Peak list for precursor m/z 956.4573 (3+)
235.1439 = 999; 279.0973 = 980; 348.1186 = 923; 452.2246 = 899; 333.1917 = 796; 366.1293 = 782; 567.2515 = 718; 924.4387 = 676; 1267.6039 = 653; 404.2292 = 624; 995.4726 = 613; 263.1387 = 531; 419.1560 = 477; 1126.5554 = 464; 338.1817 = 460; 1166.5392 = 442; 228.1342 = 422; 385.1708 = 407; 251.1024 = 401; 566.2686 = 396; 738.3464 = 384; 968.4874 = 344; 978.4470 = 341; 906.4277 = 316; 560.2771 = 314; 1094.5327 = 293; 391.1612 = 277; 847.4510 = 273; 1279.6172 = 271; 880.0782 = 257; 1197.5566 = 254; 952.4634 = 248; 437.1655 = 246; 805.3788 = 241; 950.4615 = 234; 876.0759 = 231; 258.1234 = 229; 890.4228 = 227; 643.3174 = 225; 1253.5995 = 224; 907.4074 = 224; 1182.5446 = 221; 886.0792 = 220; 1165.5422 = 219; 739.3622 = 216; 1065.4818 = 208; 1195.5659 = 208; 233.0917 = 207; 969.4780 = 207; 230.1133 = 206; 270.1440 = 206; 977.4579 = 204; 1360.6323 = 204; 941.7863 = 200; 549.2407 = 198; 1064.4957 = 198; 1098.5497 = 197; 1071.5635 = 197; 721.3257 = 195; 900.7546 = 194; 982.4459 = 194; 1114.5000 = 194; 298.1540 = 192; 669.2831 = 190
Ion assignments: 333.1917 -> y2; 404.2292 -> y3; 847.4510 -> y7; 950.4615 -> y19 2+; 263.1387 -> b2; 968.4874 -> b8; 1126.5554 -> b10; 235.1439 -> a2
Match: YVLTGRYDSAPATDGSGTALGWTVAWK with an aluminium ion in place of three protons (+23.958 Da); the site is not settled
Probability correct: 40%
Next best: another sequence or form [60%]

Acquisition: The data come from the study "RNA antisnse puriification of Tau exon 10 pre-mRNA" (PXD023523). Sample origin: Homo sapiens. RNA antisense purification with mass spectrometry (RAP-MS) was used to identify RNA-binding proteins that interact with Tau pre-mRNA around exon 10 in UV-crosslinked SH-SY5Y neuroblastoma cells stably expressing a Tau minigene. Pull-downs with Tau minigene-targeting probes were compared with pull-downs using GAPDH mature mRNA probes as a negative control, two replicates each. Sample details: strain: SH-SY5Y; material: cells; genotype: stably expressing Tau minigene; treatment: GAPDH mRNA probe pull-down (control); extract: RNA antisense purification after UV crosslinking. The sample was digested using trypsin. The mass spectrometer used was Q Exactive HF, with HCD as the fragmentation method.